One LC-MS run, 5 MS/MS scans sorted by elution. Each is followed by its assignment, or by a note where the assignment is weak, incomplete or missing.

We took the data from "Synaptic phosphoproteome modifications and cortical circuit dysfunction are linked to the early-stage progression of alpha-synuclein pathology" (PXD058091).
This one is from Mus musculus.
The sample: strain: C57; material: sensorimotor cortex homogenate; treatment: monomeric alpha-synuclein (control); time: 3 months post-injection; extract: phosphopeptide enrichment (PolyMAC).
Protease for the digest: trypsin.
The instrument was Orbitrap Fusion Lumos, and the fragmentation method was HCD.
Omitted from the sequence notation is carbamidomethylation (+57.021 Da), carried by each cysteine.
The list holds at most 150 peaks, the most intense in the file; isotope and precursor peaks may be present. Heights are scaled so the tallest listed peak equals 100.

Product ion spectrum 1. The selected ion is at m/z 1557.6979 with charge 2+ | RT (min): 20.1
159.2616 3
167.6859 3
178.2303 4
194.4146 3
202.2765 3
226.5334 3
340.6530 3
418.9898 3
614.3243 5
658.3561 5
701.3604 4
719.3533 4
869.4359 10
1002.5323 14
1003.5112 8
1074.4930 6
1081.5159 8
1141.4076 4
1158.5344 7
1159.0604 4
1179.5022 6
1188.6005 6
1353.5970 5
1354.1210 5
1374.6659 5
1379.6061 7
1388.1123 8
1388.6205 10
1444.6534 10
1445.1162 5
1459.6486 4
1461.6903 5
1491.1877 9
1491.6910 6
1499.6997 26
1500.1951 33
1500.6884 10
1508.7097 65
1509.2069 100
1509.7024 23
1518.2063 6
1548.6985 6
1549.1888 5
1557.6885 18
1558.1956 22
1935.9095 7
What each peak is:
b6-H2O	614.3243
y6	658.3561
b7-H3PO4	701.3604
b9-H3PO4	869.4359
y9	1002.5323
y22^2+	1074.4930
b11-H3PO4	1081.5159
y24^2+	1158.5344
b11	1179.5022
y11	1188.6005
y13	1374.6659
y29-H3PO4^2+	1388.1123
y29-H3PO4^2+ isotope	1388.6205
y14-NH3	1444.6534
y14	1461.6903
p-H3PO4^2+	1508.7097
p-H3PO4^2+ isotope	1509.2069
p-H3PO4^2+ 2nd isotope	1509.7024
p-H2O^2+	1548.6985
p-H2O^2+ isotope	1549.1888
y20	1935.9095
Top hit: KLSSSES[Phospho]PAPDTGSSAASGEADTSRPGTQQK (tentative, 55%) / KLS[Phospho]SSESPAPDTGSSAASGEADTSRPGTQQK (speculative, 15%) / KLSSS[Phospho]ESPAPDTGSSAASGEADTSRPGTQQK (speculative, 10%) / KLSS[Phospho]SESPAPDTGSSAASGEADTSRPGTQQK (speculative, 10%)
The doubt is over which residue is modified.

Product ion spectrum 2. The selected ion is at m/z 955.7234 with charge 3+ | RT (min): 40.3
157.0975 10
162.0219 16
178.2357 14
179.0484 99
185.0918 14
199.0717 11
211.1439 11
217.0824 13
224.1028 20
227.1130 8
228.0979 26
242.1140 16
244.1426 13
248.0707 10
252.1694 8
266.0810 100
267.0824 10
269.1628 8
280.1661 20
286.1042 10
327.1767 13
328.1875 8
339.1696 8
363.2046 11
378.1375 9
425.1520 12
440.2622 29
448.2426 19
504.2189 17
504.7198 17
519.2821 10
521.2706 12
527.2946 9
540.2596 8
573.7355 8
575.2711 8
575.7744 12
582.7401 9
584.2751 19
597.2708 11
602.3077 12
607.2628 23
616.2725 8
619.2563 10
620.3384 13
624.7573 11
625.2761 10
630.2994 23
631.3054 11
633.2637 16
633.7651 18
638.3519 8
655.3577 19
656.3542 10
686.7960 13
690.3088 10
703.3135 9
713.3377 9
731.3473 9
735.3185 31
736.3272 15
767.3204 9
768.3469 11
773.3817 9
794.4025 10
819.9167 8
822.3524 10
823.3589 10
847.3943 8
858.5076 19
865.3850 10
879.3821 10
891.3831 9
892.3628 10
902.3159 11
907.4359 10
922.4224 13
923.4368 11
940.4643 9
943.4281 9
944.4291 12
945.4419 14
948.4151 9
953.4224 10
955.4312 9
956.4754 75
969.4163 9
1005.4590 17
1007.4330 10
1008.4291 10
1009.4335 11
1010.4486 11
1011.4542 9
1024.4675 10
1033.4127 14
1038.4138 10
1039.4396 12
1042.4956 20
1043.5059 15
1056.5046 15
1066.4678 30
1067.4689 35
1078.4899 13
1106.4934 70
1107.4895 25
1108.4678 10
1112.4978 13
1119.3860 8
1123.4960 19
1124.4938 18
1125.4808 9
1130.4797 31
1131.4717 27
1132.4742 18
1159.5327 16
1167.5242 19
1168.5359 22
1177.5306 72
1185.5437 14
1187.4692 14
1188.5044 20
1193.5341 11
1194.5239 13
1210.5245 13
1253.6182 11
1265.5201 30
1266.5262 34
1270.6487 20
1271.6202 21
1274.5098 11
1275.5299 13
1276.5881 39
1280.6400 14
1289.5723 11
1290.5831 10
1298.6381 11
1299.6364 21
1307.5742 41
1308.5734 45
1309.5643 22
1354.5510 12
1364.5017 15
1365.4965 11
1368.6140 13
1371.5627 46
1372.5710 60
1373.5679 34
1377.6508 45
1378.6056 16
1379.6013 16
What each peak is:
y1	179.0484
PSG-H2O internal	224.1028
PSG internal	242.1140
y2-H2O	248.0707
y2	266.0810
y2 isotope	267.0824
b3-H3PO4	327.1767
b3	425.1520
b4-H3PO4	440.2622
b5-H3PO4	607.2628
b6-H3PO4	735.3185
b6-H3PO4 isotope	736.3272
b7-H3PO4	822.3524
b7-H3PO4 isotope	823.3589
y17^2+	865.3850
b7-H2O	902.3159
y9	1033.4127
b9-H3PO4	1038.4138
y10-CH4SO	1066.4678
y10-CH4SO isotope	1067.4689
b9-NH3	1119.3860
y10	1130.4797
y11	1187.4692
y12	1274.5098
y13-CH4SO	1307.5742
y13-CH4SO isotope	1308.5734
b12-NH3	1364.5017
b12-NH3 isotope	1365.4965
y13	1371.5627
y13 isotope	1372.5710
y13 2nd isotope	1373.5679
Top hit: S[Phospho]RTLS[Phospho]QSSESGTLPSGPPGHTM[Oxidation]EVSC (tentative, 60%) / SRT[Phospho]LS[Phospho]QSSESGTLPSGPPGHTM[Oxidation]EVSC (speculative, 30%)
The doubt is over which residue is modified.

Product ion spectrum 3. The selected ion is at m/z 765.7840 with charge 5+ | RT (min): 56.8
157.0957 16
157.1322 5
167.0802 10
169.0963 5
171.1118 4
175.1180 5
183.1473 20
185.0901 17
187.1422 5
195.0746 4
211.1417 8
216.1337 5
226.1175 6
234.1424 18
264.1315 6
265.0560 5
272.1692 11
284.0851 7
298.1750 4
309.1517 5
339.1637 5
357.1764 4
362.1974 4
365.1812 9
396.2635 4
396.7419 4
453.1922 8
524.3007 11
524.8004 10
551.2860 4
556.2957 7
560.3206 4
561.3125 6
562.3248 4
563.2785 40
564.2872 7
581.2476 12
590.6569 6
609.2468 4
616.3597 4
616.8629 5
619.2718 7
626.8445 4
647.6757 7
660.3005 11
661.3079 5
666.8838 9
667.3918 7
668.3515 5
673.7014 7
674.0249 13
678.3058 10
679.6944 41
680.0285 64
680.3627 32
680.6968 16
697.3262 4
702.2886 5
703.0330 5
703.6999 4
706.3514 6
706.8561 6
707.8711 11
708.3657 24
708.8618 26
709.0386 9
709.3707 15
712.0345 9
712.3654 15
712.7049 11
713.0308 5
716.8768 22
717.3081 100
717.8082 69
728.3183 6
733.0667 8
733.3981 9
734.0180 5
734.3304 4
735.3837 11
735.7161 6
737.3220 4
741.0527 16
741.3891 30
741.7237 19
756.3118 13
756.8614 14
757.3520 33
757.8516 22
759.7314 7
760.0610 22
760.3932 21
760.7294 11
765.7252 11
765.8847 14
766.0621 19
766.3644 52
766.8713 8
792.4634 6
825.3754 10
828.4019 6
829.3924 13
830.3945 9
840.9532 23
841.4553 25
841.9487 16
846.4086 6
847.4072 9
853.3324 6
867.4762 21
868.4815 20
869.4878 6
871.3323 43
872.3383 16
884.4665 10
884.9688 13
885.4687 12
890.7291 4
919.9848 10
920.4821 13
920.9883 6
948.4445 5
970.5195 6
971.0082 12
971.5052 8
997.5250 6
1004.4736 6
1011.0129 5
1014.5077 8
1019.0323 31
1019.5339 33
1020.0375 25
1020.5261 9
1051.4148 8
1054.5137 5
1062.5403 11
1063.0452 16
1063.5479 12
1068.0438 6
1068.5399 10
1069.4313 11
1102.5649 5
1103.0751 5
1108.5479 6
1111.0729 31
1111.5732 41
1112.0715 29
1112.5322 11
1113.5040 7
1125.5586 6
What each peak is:
a2	157.1322
y1	175.1180
y2	272.1692
b4-H3PO4	396.2635
y7^2+	396.7419
y10^2+	524.3007
y10^2+ isotope	524.8004
y12^2+	616.3597
y12^2+ isotope	616.8629
b6-H3PO4	660.3005
b6-H3PO4 isotope	661.3079
y13^2+	666.8838
y20^3+	679.6944
y20^3+ isotope	680.0285
y20^3+ 2nd isotope	680.3627
y20^3+ 3rd isotope	680.6968
b13-H3PO4^2+	697.3262
y22^3+	741.0527
y22^3+ isotope	741.3891
y22^3+ 2nd isotope	741.7237
b7-H3PO4	757.3520
y7	792.4634
y16^2+	840.9532
y16^2+ isotope	841.4553
y17^2+	884.4665
y17^2+ isotope	884.9688
y17^2+ 2nd isotope	885.4687
y18^2+	919.9848
y18^2+ isotope	920.4821
y18^2+ 2nd isotope	920.9883
y19^2+	970.5195
y20^2+	1019.0323
y20^2+ isotope	1019.5339
y20^2+ 2nd isotope	1020.0375
y21^2+	1062.5403
y21^2+ isotope	1063.0452
y21^2+ 2nd isotope	1063.5479
y22-NH3^2+	1102.5649
y22-NH3^2+ isotope	1103.0751
y22^2+	1111.0729
y22^2+ isotope	1111.5732
y22^2+ 2nd isotope	1112.0715
Top hit: IAKT[Phospho]PS[Phospho]PPEEPSPLPSPTASPNHTLAPASPAPVRPR (fair, 70%) / IAKT[Phospho]PSPPEEPS[Phospho]PLPSPTASPNHTLAPASPAPVRPR (speculative, 15%) / IAKTPS[Phospho]PPEEPS[Phospho]PLPSPTASPNHTLAPASPAPVRPR (speculative, 5%)
The doubt is over which residue is modified.

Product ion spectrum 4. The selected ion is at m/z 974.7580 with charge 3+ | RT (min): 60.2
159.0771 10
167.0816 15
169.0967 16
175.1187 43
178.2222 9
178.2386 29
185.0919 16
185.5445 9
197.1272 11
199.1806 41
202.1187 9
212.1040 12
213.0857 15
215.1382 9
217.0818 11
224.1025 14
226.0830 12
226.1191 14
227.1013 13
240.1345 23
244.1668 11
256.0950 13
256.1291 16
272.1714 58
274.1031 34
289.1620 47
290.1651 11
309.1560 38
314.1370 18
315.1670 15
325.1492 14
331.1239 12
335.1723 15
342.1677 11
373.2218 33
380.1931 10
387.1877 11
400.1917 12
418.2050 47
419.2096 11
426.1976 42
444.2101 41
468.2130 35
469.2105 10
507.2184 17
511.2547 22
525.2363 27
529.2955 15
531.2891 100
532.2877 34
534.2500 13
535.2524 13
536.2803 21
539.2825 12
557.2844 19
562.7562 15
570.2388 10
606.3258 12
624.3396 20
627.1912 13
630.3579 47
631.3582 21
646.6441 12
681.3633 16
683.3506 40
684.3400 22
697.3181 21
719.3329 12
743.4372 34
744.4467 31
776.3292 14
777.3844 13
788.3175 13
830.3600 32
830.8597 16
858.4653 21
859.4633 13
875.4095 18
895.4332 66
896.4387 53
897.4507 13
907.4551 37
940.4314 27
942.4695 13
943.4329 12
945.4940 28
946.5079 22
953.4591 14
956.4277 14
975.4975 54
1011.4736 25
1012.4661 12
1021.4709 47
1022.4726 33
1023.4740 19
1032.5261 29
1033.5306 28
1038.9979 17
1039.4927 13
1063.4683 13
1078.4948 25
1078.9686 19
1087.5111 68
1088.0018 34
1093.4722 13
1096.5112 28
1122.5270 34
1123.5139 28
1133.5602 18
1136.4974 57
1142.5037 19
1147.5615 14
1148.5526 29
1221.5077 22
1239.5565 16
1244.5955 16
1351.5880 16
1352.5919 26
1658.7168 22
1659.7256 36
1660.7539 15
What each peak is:
y1	175.1187
b2-H2O	197.1272
GPG internal	212.1040
b2	215.1382
a3	244.1668
TGP internal	256.1291
y2	289.1620
y2 isotope	290.1651
GPGP internal	309.1560
PTD internal	314.1370
y3-H2O	400.1917
y3	418.2050
y3 isotope	419.2096
y4	531.2891
y4 isotope	532.2877
b7-H2O	624.3396
y5	630.3579
y5 isotope	631.3582
b8-H2O	681.3633
y6	743.4372
y6 isotope	744.4467
y7	858.4653
y7 isotope	859.4633
y8	945.4940
y9	1032.5261
y9 isotope	1033.5306
y20-H3PO4^2+	1063.4683
y10	1147.5615
b13-H2O	1148.5526
y15-H3PO4	1658.7168
y15-H3PO4 isotope	1659.7256
Top hit: LTGPSSVGPGPTDPDS[Phospho]DDDSSDLVIENR (speculative, 35%) / LTGPSS[Phospho]VGPGPTDPDSDDDSSDLVIENR (speculative, 20%) / LTGPS[Phospho]SVGPGPTDPDSDDDSSDLVIENR (speculative, 15%) / LTGPSSVGPGPT[Phospho]DPDSDDDSSDLVIENR (speculative, 10%)
The doubt is over which residue is modified.

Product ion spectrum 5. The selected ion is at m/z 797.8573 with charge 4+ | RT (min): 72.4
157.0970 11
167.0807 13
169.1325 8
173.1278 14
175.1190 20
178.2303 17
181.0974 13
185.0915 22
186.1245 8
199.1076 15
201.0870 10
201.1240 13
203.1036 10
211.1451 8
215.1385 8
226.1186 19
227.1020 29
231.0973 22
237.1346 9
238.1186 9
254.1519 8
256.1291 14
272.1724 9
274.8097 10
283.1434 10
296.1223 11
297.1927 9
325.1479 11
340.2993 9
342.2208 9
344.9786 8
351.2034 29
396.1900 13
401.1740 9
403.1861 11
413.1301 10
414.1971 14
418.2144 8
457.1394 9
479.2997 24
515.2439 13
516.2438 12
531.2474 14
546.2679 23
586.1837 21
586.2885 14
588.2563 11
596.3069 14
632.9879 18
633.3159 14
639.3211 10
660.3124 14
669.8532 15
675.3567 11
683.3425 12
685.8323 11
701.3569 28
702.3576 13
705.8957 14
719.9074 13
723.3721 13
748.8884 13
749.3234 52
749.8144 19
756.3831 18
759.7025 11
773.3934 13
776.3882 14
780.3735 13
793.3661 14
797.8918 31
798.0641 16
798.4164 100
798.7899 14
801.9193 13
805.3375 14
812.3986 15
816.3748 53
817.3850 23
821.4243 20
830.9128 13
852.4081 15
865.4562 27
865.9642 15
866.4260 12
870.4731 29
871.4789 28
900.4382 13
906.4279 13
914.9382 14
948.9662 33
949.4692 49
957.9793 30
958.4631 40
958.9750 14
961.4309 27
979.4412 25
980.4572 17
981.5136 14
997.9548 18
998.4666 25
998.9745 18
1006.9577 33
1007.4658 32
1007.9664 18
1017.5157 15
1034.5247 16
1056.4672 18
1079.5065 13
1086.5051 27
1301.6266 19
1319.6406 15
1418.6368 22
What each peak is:
a2	203.1036
b2	231.0973
PSA-H2O internal	238.1186
PSA internal	256.1291
y3	351.2034
b4	403.1861
QGLD internal	414.1971
y4	479.2997
b5	531.2474
b6	588.2563
b7-H2O	683.3425
b7	701.3569
b7 isotope	702.3576
y6	723.3721
p-H2O^4+	793.3661
b8	816.3748
b8 isotope	817.3850
y7	852.4081
y17-H3PO4^2+	914.9382
b9-H2O	961.4309
b9	979.4412
y19-H3PO4^2+	1006.9577
y19-H3PO4^2+ isotope	1007.4658
y19-H3PO4^2+ 2nd isotope	1007.9664
y9-H3PO4	1034.5247
y12-H3PO4	1319.6406
Top hit: TEATQGLDYVPSAGTIS[Phospho]PTSS[Phospho]LEEDKGFK (tentative, 40%) / TEATQGLDYVPSAGT[Phospho]ISPTSS[Phospho]LEEDKGFK (speculative, 10%) / TEATQGLDYVPSAGT[Phospho]IS[Phospho]PTSSLEEDKGFK (speculative, 10%) / TEATQGLDYVPSAGTIS[Phospho]PTS[Phospho]SLEEDKGFK (speculative, 5%)
The doubt is over which residue is modified.